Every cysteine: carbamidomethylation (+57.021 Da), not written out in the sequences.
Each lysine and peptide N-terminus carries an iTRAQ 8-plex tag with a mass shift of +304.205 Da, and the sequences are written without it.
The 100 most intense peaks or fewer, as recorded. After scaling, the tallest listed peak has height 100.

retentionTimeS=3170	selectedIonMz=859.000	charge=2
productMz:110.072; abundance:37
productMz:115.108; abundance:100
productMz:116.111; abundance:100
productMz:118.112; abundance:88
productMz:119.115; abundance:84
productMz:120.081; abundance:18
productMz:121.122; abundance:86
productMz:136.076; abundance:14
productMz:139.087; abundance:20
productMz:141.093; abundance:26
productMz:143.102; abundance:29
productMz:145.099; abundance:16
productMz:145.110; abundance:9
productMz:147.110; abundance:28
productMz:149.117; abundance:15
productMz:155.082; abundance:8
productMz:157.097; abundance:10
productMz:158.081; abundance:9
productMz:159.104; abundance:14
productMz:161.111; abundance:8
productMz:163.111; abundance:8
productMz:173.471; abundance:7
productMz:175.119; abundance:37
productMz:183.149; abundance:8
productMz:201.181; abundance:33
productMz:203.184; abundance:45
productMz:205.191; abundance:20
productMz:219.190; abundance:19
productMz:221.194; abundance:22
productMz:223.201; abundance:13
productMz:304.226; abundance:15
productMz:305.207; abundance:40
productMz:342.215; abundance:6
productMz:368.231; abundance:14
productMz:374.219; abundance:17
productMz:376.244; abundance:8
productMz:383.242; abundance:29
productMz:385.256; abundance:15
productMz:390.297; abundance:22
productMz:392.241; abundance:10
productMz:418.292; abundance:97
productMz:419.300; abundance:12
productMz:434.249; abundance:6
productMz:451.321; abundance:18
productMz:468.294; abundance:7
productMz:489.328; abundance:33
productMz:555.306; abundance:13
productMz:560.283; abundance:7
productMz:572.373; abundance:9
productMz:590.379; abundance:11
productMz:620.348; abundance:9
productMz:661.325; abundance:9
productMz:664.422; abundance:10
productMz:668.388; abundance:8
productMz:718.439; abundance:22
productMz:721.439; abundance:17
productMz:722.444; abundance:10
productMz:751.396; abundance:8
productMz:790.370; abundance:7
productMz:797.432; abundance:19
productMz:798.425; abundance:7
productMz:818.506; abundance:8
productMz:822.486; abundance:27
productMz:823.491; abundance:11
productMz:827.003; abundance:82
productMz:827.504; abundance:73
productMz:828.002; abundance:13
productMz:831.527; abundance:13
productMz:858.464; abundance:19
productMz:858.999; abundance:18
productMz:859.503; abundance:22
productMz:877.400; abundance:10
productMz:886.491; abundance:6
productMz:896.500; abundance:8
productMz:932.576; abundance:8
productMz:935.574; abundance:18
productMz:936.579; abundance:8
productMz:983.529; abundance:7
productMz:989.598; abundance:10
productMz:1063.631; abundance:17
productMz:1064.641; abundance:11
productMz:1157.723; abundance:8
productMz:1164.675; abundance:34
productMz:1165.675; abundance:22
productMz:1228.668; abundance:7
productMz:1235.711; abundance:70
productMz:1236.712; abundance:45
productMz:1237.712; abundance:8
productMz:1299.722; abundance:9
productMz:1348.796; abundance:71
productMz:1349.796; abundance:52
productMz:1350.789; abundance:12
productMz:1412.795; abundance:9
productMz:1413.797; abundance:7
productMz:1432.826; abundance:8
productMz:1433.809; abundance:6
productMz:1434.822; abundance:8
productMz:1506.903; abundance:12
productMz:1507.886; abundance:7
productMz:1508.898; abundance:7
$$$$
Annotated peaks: 175.12: y1 +R, 385.26: y3 +PI, 886.49: y8, 1228.67: y11 +TQL, 1299.72: y12 +A, 418.29: b1 +L, 489.33: b2 +A, 590.38: b3 +T, 718.44: b4 +Q, 831.53: b5 +L, 932.58: b6 +T, 989.60: b7 +G, 368.23: y3-NH3, 468.29: y4-CH4SO, 721.44: y7-CH4SO, 822.49: y8-CH4SO, 1063.63: y10-CH4SO, 555.31: y10-H2O++, 1164.68: y11-CH4SO, 1235.71: y12-CH4SO, 572.37: b3-H2O, 1412.80: b11-NH3, 390.30: a1, 827.00: parent-CH4SO++, 859.00: parent++, 115.11: reporter, 116.11: reporter, 118.11: reporter, 119.12: reporter, 121.12: reporter, 722.44: y7-CH4SO iso1, 823.49: y8-CH4SO iso1, 827.50: parent-CH4SO++ iso1, 828.00: parent-CH4SO++ iso2, 859.50: parent++ iso1, 1064.64: y10-CH4SO iso1, 1165.68: y11-CH4SO iso1, 1236.71: y12-CH4SO iso1, 1237.71: y12-CH4SO iso2, 1413.80: b11-NH3 iso1
Proposed peptides: {"LATQLTGPVM(+15.99)PIR": "99%"}
Chemical formula: C69[13C]7H133N20[15N]O21S | Cleavages seen: 9 of 12 | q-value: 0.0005 | Order not fixed by the main ion series: P8-M10, P11-I12

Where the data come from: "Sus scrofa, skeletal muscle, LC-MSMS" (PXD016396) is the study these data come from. organism=Sus scrofa domesticus. Sample conditions: run type: fraction series; strain: Duroc x Landrace x Large White crossbred; material: longissimus dorsi skeletal muscle; multiplexed diets: control (1.31% lysine), lysine deficiency (0.83% lysine), lysine rescue, pooled reference; fraction: 14. Peptides were generated by digestion with trypsin. Peptides were fragmented with HCD and the spectra were recorded on Orbitrap Fusion.